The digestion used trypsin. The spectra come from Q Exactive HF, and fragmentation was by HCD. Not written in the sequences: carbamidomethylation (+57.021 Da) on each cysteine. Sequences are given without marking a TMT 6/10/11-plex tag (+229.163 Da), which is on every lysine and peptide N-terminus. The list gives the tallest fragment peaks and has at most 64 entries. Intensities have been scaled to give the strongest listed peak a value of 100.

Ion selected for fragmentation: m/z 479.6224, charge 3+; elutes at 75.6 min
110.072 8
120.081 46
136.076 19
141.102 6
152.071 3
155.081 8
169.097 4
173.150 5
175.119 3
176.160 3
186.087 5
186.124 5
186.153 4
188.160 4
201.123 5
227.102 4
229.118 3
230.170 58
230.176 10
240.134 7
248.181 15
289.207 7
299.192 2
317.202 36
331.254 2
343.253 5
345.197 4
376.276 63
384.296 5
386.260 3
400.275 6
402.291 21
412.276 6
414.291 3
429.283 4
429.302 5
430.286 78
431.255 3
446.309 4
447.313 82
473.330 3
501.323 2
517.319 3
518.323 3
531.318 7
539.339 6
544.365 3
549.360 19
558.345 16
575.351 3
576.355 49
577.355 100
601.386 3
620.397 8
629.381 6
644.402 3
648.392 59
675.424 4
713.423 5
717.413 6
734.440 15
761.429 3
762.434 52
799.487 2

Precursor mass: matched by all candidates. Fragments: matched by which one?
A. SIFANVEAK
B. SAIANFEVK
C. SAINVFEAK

The peptide is SIFANVEAK (A). The b and y ions that match come to 9 for A, 3 for B and 5 for C.

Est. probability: 0.99
What each peak is: {"120.081": "imm. F", "186.087": "AN internal", "201.123": "VE-CO internal", "229.118": "VE internal", "230.170": "tag ion", "289.207": "a1", "317.202": "b1", "376.276": "y1", "402.291": "a2", "412.276": "b2-H2O", "429.302": "y2-H2O", "430.286": "b2", "447.313": "y2", "549.360": "a3", "558.345": "y3-H2O", "576.355": "y3", "577.355": "b3", "620.397": "a4", "648.392": "b4", "675.424": "y4", "734.440": "a5", "762.434": "b5"}